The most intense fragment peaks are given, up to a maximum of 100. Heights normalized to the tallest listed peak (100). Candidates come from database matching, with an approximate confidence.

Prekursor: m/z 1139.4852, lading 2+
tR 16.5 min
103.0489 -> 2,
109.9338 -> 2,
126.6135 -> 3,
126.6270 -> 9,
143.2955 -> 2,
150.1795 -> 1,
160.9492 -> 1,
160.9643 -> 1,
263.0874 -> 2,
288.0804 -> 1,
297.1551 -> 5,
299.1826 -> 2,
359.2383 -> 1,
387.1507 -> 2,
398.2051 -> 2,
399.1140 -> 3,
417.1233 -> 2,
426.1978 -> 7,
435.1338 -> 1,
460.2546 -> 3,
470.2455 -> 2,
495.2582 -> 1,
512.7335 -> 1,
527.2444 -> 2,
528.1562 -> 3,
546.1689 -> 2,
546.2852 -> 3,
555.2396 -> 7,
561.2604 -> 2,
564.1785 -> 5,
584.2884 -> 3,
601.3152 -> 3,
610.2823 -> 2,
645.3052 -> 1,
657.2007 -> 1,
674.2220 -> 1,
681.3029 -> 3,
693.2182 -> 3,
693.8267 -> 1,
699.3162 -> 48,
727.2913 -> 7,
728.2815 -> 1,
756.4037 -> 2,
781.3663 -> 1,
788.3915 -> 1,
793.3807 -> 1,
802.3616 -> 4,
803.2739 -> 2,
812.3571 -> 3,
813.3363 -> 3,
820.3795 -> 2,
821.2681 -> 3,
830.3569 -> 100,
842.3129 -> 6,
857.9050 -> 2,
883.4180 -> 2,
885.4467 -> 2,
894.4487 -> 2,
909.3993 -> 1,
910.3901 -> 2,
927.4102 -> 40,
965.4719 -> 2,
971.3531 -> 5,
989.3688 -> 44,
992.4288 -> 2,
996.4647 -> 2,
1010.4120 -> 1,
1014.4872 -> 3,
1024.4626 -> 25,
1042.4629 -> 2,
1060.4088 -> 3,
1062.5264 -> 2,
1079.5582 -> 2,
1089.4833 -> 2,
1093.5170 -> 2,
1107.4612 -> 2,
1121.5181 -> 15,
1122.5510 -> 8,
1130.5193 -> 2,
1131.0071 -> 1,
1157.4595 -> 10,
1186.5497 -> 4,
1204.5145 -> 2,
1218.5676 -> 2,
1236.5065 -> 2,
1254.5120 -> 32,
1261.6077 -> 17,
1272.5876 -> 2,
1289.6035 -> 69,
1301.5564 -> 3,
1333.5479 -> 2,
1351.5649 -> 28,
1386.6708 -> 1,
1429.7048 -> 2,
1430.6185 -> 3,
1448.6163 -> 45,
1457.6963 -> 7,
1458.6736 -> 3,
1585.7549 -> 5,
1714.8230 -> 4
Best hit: AARGNNDMPPPPAPAQEEGDDE
Chance of being right: 99%
Lower-ranked matches: none in contention
Chemical formula: C92H140N28O38S; Error: -2.0 ppm; Matched intensity: 83%; Bonds covered: 16 of 21; Measured neutral mass: 2276.956 Da; Order not fixed by the main ion series: A1-R3, G4-N5, G19-D20, D21-E22
Marked peaks: {"263.0874": "y2", "288.0804": "int. GDD", "297.1551": "int. PAQ", "299.1826": "b3", "387.1507": "int. QEE", "417.1233": "y4-18", "426.1978": "int. PAQE", "435.1338": "y4", "460.2546": "int. PPPPA", "470.2455": "b5", "546.1689": "y5-18", "555.2396": "int. PAQEE", "561.2604": "b11^2", "564.1785": "y5", "584.2884": "b6", "645.3052": "b13^2", "681.3029": "b7-18", "693.2182": "y6", "693.8267": "b14^2", "699.3162": "b7", "793.3807": "b16^2", "802.3616": "a8", "803.2739": "y7-18", "813.3363": "b8-17", "830.3569": "b8", "857.9050": "b17^2", "909.3993": "b9-18", "910.3901": "b9-17", "927.4102": "b9", "971.3531": "y9-18", "989.3688": "y9", "996.4647": "a10", "1024.4626": "b10", "1060.4088": "y10", "1093.5170": "a11", "1121.5181": "b11", "1157.4595": "y11", "1218.5676": "b12", "1236.5065": "y12-18", "1254.5120": "y12", "1261.6077": "a13", "1272.5876": "b13-17", "1289.6035": "b13", "1333.5479": "y13-18", "1351.5649": "y13", "1429.7048": "a15", "1430.6185": "y14-18", "1448.6163": "y14", "1457.6963": "b15", "1585.7549": "b16"}

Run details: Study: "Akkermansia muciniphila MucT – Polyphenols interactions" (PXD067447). Material from Akkermansia muciniphila ATCC BAA-835 was analysed. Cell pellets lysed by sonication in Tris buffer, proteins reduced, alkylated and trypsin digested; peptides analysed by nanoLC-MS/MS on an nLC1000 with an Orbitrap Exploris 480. Recorded for this sample: strain: MucT (ATCC BAA-835); material: cells; medium: basal medium; treatment: vehicle control; time: 21 h. Peptides were generated by digestion with trypsin. Instrument: Orbitrap Exploris 480 (fragmentation by HCD).